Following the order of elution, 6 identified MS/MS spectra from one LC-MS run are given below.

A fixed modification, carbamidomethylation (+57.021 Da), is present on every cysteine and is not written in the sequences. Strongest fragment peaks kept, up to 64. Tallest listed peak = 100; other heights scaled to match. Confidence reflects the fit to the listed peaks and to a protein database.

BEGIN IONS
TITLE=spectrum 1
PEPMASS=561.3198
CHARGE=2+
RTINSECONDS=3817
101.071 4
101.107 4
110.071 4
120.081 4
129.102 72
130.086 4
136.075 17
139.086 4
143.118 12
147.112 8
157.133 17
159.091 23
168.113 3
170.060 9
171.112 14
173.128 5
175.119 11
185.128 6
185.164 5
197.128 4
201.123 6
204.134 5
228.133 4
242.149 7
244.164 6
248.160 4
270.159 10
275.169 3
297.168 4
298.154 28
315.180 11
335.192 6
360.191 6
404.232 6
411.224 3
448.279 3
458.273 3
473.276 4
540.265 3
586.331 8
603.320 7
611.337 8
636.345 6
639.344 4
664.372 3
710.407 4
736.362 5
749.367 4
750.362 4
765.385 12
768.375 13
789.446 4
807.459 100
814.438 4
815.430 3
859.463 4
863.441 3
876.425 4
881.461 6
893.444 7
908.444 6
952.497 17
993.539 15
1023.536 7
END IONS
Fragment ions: 101.107: a1, 129.102: y1-H2O, 130.086: y1-NH3, 136.075: immonium Y, 147.112: y1, 159.091: immonium W, 173.128: internal-LS-CO, 197.128: internal-PV, 201.123: internal-LS, 248.160: y2, 297.168: b2-H2O, 298.154: b2-NH3, 315.180: b2, 335.192: y3, 360.191: internal-PVY, 404.232: y7 2+, 448.279: y4, 473.276: internal-PVYL, 611.337: y5, 710.407: y6, 789.446: y7-H2O, 807.459: y7, 993.539: y8
Proposed sequence: KWPVYLSTK, almost certain, 99%
Bonds covered: 8 of 8
Neutral mass: 1120.625 Da

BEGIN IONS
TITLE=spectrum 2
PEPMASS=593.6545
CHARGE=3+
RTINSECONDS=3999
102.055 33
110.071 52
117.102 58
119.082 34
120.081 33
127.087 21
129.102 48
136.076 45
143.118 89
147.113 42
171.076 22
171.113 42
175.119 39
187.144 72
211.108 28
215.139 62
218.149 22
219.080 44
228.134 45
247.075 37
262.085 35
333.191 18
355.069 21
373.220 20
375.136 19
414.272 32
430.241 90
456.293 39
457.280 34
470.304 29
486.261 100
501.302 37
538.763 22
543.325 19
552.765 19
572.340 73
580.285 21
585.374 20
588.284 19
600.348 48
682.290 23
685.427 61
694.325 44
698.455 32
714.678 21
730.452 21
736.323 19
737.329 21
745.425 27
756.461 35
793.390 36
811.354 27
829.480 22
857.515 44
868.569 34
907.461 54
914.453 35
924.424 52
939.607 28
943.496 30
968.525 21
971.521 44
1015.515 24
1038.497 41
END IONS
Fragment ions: 102.055: immonium E, 110.071: immonium H, 129.102: y1-H2O, 147.113: y1, 218.149: y2, 414.272: y4, 501.302: y5, 538.763: b11-H2O 2+, 572.340: y6, 580.285: b6, 685.427: y7, 694.325: b7, 756.461: y8, 793.390: b8, 857.515: y9
Proposed sequence: GNHTVANVETALASPVAK, almost certain, 99%
Bonds covered: 11 of 17
Neutral mass: 1777.942 Da
Probable co-eluting peptide: DMAGLLKPAAAK [z=2] - 247.075: b2, 375.136: b4, 457.280: y5, 585.374: y6, 698.455: y7, 968.525: b10

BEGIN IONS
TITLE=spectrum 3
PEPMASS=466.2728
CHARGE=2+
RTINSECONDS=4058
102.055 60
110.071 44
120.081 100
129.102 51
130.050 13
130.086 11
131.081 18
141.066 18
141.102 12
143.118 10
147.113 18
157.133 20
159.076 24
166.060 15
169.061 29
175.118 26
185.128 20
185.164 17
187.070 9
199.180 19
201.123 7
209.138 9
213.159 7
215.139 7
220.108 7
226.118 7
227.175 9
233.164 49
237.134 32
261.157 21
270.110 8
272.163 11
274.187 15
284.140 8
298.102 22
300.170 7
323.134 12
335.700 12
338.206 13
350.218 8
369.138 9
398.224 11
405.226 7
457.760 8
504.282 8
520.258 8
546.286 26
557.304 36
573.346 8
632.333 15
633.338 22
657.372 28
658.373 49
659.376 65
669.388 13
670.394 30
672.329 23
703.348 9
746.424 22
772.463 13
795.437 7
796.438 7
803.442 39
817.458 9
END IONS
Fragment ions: 175.118: y1, 274.187: y2, 405.226: y3, 457.760: precursor-NH3 2+, 520.258: y4, 633.338: y5, 746.424: y6, 803.442: y7
Proposed sequence: KGILDMVR, highly likely, 90%
Bonds covered: 7 of 7
Neutral mass: 930.531 Da

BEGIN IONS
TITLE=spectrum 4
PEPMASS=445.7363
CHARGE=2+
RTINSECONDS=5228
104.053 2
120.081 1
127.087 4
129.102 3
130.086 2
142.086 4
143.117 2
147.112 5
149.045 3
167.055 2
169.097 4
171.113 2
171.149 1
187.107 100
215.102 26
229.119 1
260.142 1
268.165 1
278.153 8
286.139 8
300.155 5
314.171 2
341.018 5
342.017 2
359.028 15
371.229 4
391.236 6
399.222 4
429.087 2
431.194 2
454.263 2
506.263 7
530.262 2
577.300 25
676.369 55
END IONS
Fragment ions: 104.053: immonium M, 129.102: y1-H2O, 130.086: y1-NH3, 143.117: internal-VA-CO, 147.112: y1, 171.113: internal-VA, 187.107: a2, 215.102: b2, 229.119: internal-DL, 260.142: y2-H2O, 278.153: y2, 286.139: internal-VAD, 300.155: internal-ADL, 314.171: b3, 391.236: y3, 399.222: internal-VADL, 431.194: internal-ADLM, 506.263: y4, 577.300: y5, 676.369: y6
Proposed sequence: DVVADLMK, almost certain, 99%
Bonds covered: 6 of 7
Neutral mass: 889.458 Da

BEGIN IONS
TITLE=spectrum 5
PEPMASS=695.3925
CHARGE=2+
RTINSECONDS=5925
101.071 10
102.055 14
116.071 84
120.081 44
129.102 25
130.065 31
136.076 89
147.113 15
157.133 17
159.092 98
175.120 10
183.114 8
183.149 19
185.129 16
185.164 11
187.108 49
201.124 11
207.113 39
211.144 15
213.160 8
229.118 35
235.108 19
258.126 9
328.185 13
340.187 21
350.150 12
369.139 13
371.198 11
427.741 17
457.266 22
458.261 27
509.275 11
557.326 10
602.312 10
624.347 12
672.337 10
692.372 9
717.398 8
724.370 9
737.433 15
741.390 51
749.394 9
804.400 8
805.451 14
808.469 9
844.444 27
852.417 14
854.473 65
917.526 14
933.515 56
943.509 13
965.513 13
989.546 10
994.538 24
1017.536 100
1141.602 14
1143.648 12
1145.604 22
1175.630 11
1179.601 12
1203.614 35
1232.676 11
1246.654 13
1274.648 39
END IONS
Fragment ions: 101.071: immonium Q, 102.055: immonium E, 157.133: a2, 185.129: b2, 229.118: y2-H2O, 457.266: y4, 458.261: b8-H2O 2+, 692.372: b6, 805.451: b7, 933.515: b8, 1143.648: b10
Proposed sequence: ALLEQHLQPLEV, highly likely, 90%
Bonds covered: 5 of 11
Neutral mass: 1388.770 Da

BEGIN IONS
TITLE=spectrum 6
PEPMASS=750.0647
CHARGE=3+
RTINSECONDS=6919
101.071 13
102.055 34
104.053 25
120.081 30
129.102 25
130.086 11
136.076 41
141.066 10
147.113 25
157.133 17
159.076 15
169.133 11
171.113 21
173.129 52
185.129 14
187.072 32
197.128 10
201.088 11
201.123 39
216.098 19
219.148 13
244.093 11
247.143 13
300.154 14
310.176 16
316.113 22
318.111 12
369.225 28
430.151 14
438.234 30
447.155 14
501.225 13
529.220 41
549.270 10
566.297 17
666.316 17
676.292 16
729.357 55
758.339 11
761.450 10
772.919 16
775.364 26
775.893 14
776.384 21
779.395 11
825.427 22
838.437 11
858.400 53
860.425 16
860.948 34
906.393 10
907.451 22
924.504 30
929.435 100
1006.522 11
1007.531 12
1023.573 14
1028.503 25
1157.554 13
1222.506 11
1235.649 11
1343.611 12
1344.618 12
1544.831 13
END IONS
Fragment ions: 101.071: immonium Q, 173.129: a2, 201.123: b2, 369.225: y3, 666.316: y5, 779.395: y6, 907.451: y7, 1006.522: y8, 1007.531: y8 isotope
Proposed sequence: SLTNLAVDSLDLVQLHCPPR, highly likely, 90%
Bonds covered: 6 of 19
Neutral mass: 2247.172 Da

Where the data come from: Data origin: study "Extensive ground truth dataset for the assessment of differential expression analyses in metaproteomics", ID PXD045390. The sample was digested using trypsin. For these measurements the instrument was Orbitrap Exploris 480 and fragmentation was done by HCD.